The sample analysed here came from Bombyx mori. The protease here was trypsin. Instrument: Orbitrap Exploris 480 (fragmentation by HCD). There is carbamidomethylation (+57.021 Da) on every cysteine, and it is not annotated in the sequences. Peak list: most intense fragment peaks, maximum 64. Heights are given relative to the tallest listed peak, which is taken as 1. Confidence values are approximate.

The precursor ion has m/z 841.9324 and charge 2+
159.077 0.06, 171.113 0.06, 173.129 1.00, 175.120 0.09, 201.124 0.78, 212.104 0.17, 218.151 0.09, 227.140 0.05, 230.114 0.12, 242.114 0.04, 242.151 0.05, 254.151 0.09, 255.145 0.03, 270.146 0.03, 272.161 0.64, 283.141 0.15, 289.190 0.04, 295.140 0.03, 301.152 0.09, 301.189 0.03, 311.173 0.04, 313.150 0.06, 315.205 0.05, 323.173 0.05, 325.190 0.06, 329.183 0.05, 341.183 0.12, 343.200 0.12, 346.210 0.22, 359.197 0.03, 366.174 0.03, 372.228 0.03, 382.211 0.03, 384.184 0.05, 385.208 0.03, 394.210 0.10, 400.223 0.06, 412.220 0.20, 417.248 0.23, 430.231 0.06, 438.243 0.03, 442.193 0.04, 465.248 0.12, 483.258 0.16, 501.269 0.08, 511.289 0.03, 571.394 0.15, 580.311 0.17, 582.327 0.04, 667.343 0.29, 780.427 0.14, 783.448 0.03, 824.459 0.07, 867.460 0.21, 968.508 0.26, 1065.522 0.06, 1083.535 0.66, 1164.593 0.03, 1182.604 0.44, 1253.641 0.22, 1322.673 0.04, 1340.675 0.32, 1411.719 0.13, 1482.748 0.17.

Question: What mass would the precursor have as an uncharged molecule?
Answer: 1681.850 Da [(m/z − 1.00728) × 2].

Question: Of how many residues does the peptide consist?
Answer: The peptide is 18 residues long.

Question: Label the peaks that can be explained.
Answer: 159.077 (int(AS)), 171.113 (int(VA)), 173.129 (a_2), 201.124 (b_2), 212.104 (int(AAS-18)), 218.151 (y_2), 230.114 (int(AAS)), 242.151 (int(VAA)), 254.151 (b_3-18), 272.161 (b_3), 289.190 (y_3), 301.152 (int(AASA)), 315.205 (a_4), 325.190 (b_4-18), 329.183 (y_4-17), 343.200 (b_4), 346.210 (y_4), 400.223 (y_5-17), 412.220 (b_5-18), 417.248 (y_5), 430.231 (b_5), 483.258 (b_6-18), 501.269 (b_6), 580.311 (y_6), 582.327 (b_7-18), 667.343 (y_7), 780.427 (y_8), 867.460 (y_9), 968.508 (y_10), 1065.522 (y_11-18), 1083.535 (y_11), 1164.593 (y_12-18), 1182.604 (y_12), 1253.641 (y_13), 1322.673 (y_14-18), 1340.675 (y_14), 1411.719 (y_15), 1482.748 (y_16)

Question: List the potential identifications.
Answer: TVAASAVDTSLSYAGAAK (prob. 99%)

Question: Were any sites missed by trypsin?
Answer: Zero.

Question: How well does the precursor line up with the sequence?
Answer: The calculated m/z comes out at 841.9334, for an error of -1.2 ppm.

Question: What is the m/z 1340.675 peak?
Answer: m/z 1340.675 is assigned as y_14, that is, the last 14 residues (SAVDTSLSYAGAAK), charge 1+.

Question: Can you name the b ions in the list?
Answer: b2, b3, b4, b5 and b6.